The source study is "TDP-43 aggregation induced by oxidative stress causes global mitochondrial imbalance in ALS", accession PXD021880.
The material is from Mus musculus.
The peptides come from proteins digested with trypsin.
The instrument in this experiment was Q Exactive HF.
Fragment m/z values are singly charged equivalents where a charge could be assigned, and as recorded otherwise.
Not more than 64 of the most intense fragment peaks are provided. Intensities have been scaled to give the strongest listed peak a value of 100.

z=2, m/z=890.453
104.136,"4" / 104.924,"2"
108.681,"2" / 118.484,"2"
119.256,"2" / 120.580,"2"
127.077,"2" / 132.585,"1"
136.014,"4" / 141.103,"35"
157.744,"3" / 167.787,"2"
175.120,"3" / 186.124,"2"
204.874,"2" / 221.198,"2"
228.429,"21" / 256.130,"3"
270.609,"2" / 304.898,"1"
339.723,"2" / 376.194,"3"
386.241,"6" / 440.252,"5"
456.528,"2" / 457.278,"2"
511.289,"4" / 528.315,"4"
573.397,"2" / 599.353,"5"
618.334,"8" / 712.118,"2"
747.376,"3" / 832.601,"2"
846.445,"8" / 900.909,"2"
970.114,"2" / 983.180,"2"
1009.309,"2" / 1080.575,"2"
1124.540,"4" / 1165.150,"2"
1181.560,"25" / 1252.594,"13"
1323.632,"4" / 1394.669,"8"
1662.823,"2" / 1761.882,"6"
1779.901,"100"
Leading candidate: (+57.02)-KSLAAAGYDVEKNNSR (low, 45%); K(+57.02)SLAAAGYDVEKNNSR (low, 45%)
Source protein: Histone H1.1 (H1-1, P43275)
Identified fragments, taking the likeliest candidate:
mz,ion
175.12,y1
376.19,y3
618.33,y5
747.38,y6
846.45,y7
1124.54,y9
1181.56,y10
1252.59,y11
1323.63,y12
1394.67,y13
186.12,b1
386.24,b3
457.28,b4
528.32,b5
599.35,b6
256.13,b2-NH3
440.25,b4-NH3
511.29,b5-NH3
1779.90,precursor